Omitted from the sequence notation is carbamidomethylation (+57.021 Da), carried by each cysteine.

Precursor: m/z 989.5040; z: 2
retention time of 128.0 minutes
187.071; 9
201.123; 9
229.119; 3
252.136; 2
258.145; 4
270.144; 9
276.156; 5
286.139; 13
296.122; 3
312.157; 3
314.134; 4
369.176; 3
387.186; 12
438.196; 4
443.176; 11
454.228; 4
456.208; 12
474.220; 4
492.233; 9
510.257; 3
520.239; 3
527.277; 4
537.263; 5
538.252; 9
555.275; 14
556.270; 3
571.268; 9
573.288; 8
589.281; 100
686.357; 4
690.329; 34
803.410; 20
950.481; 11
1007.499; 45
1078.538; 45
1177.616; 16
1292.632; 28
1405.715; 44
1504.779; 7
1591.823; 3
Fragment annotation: 276.156: y2 +EK, 492.233: y4 +SE, 589.281: y5 +P, 690.329: y6 +T, 803.410: y7 +L, 950.481: y8 +F, 1007.499: y9 +G, 1078.538: y10 +A, 1177.616: y11 +V, 1292.632: y12 +D, 1405.715: y13 +I, 1504.779: y14 +V, 1591.823: y15 +S, 187.071: b2 +GE, 286.139: b3 +V, 387.186: b4 +T, 474.220: b5 +S, 573.288: b6 +V, 571.268: y5-H2O, 369.176: b4-H2O, 456.208: b5-H2O, 555.275: b6-H2O, 258.145: a3, 201.123: VT internal, 229.119: EV internal, 296.122: PSE-H2O internal, 314.134: PSE internal, 443.176: PSEE internal
Candidates, best first: {"GEVTSVIDVAGFLTPSEEK": 0.99}
PTMs: none
Elemental formula: C87H140N20O32
Intensity explained: 90%
Taxon: Chlamydomonas reinhardtii
Observed mass: 1976.993 Da
Order not fixed by the main ion series: G1-E2, S16-E17, E18-K19

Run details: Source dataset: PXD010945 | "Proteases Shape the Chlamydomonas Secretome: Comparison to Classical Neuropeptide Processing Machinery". The sample comes from Chlamydomonas reinhardtii. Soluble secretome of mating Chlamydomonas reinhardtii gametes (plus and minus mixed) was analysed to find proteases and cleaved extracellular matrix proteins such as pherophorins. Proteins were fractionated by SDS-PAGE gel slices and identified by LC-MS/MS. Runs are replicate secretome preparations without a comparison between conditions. Sample details: material: soluble secretome of mating gametes; extract: SDS-PAGE gel slice, tryptic digest. Digestion: trypsin. Acquisition instrument: Orbitrap Fusion.